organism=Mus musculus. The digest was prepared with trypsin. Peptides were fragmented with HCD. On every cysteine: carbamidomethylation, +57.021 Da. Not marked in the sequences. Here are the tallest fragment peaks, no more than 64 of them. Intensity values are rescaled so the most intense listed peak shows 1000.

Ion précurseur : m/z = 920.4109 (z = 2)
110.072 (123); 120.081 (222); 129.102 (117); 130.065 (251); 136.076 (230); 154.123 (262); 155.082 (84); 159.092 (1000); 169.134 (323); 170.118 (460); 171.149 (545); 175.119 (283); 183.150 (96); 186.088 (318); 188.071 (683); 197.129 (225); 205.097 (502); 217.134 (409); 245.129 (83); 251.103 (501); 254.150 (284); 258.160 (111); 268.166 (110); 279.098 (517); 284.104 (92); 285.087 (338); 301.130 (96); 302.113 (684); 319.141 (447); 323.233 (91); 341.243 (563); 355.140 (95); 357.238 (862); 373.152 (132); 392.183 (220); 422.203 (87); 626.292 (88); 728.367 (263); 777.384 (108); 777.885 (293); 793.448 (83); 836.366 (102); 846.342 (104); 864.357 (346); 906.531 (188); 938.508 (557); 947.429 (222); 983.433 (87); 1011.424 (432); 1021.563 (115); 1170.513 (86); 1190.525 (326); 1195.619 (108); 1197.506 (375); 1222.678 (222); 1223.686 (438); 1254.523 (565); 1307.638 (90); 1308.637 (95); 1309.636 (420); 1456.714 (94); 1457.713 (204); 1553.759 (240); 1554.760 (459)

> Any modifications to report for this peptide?
Yes, this peptide has oxidation on M4.

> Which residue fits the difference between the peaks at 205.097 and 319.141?
The distance between the peaks is 114.044, which fits the residue mass of asparagine (N), 114.043.

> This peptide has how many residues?
15 residues long.

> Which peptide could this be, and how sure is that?
DYLM[+15.9949]STHFWGPVANW
Match probability: 98%

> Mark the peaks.
205.10,y1
319.14,y2
279.10,b2
392.18,b3
864.36,b7
1011.42,b8
1197.51,b9
1254.52,b10
301.13,y2-18
302.11,y2-17
373.15,y3-17
626.29,y6-17
846.34,b7-18
947.43,b8-64
1190.53,b10-64
251.10,a2
836.37,a7
983.43,a8
254.15,GPV internal
268.17,PVA internal
110.07,imm. H
120.08,imm. F
136.08,imm. Y
159.09,imm. W

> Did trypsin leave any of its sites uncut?
No missed cleavages.

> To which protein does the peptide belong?
Mitochondrial pyruvate carrier 1 (Mpc1, P63030), residues 20 to 34.

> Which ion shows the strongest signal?
m/z 159.092 is imm. W: the immonium ion of tryptophan.